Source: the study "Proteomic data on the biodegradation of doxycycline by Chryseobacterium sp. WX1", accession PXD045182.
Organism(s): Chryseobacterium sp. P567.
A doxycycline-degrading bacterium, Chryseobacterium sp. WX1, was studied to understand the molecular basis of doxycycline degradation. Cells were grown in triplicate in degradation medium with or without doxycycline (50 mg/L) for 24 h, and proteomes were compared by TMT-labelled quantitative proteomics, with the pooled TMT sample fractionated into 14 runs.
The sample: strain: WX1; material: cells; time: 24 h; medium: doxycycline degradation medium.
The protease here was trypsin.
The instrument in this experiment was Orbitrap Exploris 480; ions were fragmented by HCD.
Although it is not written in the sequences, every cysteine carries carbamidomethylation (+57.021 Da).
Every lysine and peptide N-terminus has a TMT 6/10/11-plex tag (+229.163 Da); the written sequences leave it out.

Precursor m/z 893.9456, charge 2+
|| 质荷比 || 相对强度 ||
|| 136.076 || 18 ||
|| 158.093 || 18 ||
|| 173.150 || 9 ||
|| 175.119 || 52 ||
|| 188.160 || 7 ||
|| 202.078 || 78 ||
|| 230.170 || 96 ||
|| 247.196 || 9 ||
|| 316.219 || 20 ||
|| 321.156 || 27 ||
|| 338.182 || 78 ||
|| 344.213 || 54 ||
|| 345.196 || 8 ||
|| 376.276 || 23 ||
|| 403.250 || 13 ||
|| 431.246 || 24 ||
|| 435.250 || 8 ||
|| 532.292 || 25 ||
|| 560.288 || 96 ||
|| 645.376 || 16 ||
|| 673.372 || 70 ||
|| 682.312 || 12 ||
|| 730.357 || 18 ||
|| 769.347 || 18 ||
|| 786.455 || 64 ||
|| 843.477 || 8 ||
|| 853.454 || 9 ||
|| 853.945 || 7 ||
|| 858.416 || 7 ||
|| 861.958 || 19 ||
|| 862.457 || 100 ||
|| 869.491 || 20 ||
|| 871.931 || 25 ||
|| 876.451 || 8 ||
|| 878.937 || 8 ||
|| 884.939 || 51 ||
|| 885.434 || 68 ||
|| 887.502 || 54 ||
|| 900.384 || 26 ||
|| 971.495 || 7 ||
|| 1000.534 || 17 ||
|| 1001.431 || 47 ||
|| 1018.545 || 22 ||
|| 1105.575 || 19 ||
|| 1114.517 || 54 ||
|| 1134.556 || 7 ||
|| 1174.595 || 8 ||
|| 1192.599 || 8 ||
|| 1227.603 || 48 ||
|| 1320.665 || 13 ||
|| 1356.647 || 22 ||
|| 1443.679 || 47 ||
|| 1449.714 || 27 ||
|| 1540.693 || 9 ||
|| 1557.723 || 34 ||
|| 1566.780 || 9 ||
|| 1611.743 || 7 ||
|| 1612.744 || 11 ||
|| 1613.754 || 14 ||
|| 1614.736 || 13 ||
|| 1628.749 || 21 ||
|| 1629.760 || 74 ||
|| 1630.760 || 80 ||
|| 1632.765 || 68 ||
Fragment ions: 230.170: intact tag, 560.288: b3, 338.182: y2, 673.372: b4, 885.434: prec-NH3²⁺, 786.455: b5, 887.502: b6, 1114.517: y9, 344.213: b1, 175.119: y1, 884.939: prec-H2O²⁺, 1227.603: y10, 1443.679: y12, 1001.431: y8, 1449.714: b11, 321.156: y2-NH3, 900.384: y7, 532.292: a3, 431.246: b2, 1018.545: b7, 1356.647: y11, 869.491: b6-H2O, 316.219: a1, 1105.575: b8, 136.076: imm Y, 769.347: y6, 158.093: y1-NH3, 1000.534: b7-H2O, 645.376: a4, 1320.665: b10, 403.250: a2, 682.312: y5, 1174.595: b9-H2O, 1192.599: b9
Proposed sequence: NSEILTMSSQEYR (prob. 99%)
PTMs: only the fixed ones
Formula: C72[13C]4H124N19[15N]O27S
Mass error: -0.2 ppm
Matched intensity: 64%
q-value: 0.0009
Source protein: M48 family peptidase (EU348_13420, A0A411DP76)
Peptide ends: one end was not made by the enzyme